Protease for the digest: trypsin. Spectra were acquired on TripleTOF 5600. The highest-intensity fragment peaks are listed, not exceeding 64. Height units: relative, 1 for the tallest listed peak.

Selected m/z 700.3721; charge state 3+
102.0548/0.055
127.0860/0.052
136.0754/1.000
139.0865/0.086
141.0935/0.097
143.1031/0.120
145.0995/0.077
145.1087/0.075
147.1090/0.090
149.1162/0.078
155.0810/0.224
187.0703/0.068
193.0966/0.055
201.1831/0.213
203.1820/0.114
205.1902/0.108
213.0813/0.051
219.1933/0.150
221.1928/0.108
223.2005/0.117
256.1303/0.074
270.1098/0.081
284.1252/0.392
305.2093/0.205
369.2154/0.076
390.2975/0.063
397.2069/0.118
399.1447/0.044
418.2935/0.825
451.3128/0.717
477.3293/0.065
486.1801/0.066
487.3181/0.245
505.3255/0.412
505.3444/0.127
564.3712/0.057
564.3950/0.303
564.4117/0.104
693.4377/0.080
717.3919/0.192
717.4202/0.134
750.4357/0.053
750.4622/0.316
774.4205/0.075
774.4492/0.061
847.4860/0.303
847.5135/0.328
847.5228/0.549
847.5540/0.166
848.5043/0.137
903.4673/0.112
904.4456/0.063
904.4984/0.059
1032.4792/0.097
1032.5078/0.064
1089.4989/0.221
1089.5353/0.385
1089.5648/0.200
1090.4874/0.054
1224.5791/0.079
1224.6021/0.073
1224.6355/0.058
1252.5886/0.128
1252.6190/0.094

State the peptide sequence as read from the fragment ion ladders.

The precursor has m/z 700.3721 and charge 3+, which gives a neutral mass of 2098.094 Da.

From a start of water plus a proton (19.018), the y ions read from the C-terminal end:
y1 451.3128: +432.2950 = K(+304.21)
y2 564.3950: +113.0822 = L/I
y3 693.4377: +129.0427 = E
y4 750.4622: +57.0245 = G
y5 847.5228: +97.0606 = P
End of the y ladder to MH+: 1251.58 = a stretch of undetermined residues

The b ladder begins at 1.007 (a proton) and is read from the N-terminus:
b1 418.2935: +417.2862 = L/I with the terminal +304.21
b2 505.3255: +87.0320 = S
b4 717.3919: +212.0664 = a gap (could be D + P, in either order)
b5 774.4205: +57.0286 = G
b6 903.4673: +129.0468 = E
b7 1032.5078: +129.0405 = E
b8 1089.5353: +57.0275 = G
b9 1252.5886: +163.0533 = Y

From these steps alone: [iTRAQ8plex]-LS(212.0664 Da)GEEGYPGELK[iTRAQ8plex]. I and L are not distinguished.

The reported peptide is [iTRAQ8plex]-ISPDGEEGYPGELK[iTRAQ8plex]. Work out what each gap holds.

The gap of 212.0664 is PD, calculated 212.080.
Total: 2098.104 Da calculated, 2098.094 Da from the precursor.

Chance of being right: 99%
Fragment ions:
  102.05 Imm-E
  127.09 int PG-CO
  136.08 Imm-Y
  155.08 int PG
  187.07 int GE
  305.21 tag ion
  390.30 a1
  397.21 int PGEL
  418.29 b1
  451.31 y1
  477.33 a2
  487.32 b2-H2O
  505.33 b2
  564.40 y2
  693.44 y3
  717.39 b4
  750.46 y4
  774.42 b5
  847.52 y5
  903.47 b6
  1032.51 b7
  1089.54 b8
  1224.60 a9
  1252.59 b9